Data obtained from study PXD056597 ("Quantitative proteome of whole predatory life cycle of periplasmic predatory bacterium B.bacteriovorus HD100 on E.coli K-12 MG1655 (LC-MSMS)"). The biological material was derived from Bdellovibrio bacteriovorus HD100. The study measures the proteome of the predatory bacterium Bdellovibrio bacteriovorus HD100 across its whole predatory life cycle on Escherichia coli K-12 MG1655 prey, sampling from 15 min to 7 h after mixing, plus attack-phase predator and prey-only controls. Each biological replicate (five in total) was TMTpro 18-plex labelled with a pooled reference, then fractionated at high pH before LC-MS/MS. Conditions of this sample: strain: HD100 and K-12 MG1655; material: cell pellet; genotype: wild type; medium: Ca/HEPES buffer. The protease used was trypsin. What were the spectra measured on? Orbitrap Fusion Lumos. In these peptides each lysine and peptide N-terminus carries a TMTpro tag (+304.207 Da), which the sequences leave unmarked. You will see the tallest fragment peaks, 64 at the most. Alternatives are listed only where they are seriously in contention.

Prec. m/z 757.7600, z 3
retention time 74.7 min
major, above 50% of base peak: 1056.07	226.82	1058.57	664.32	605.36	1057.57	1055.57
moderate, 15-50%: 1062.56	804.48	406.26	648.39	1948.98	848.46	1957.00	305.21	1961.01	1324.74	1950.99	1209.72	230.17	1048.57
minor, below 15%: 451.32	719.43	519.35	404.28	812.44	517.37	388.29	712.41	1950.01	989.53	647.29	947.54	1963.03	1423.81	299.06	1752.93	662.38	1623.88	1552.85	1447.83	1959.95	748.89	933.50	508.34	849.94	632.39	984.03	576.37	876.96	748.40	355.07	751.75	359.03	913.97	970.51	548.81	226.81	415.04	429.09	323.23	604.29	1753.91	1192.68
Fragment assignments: 664.32 y6, 548.81 y7^2 +K, 1209.72 y8 +L, 605.36 y8^2, 1324.74 y9 +D, 1423.81 y10 +V, 712.41 y10^2, 1552.85 y11 +E, 1623.88 y12 +A, 812.44 y12^2, 1752.93 y13 +E, 876.96 y13^2, 933.50 y14^2 +I, 406.26 b1 +T, 519.35 b2 +I, 648.39 b3 +E, 719.43 b4 +A, 848.46 b5 +E, 947.54 b6 +V, 1062.56 b7 +D, 804.48 b9^2 +LK, 647.29 y6-17, 1192.68 y8-17, 751.75 prec-18^3, 305.21 cleaved tag
Candidates, best first:
#1 TIEAEVDLKPGGMFR | confident
Calculated mass: 2270.2590 Da
Mass error: -0.4 ppm
Intensity explained: 39%
Cleavages seen: 9 of 14